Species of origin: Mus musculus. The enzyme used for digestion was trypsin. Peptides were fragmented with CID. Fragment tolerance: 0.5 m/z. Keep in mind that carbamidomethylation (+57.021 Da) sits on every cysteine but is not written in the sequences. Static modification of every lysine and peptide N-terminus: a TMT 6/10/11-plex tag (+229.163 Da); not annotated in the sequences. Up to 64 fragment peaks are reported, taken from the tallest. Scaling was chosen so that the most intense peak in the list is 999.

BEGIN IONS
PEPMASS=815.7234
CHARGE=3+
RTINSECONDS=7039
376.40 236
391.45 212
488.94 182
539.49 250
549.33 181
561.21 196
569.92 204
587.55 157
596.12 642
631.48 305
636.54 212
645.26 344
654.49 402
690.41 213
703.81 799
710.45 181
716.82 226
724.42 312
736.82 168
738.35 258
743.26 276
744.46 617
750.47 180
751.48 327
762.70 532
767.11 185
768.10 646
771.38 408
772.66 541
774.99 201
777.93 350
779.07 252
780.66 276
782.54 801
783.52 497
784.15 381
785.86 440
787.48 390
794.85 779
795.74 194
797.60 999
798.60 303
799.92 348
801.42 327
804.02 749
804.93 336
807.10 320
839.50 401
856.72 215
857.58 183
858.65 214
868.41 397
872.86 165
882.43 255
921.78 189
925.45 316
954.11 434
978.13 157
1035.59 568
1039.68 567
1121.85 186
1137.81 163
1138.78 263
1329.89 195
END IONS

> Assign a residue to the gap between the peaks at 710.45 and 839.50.
The gap is 129.05, which matches glutamate (E), residue mass 129.04.

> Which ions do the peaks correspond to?
y1 (376.40), y2 (539.49), y4 (710.45), y5 (839.50), y7 (1039.68), y8 (1138.78), y8²⁺ (569.92), y16³⁺ (690.41), b3 (549.33), b9²⁺ (654.49), b10²⁺ (703.81), b12²⁺ (804.02), b13²⁺ (868.41), b14²⁺ (925.45), b15²⁺ (954.11), b11-H2O²⁺ (738.35)

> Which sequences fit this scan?
FDGCHCDSVVSLENGYK (almost certain)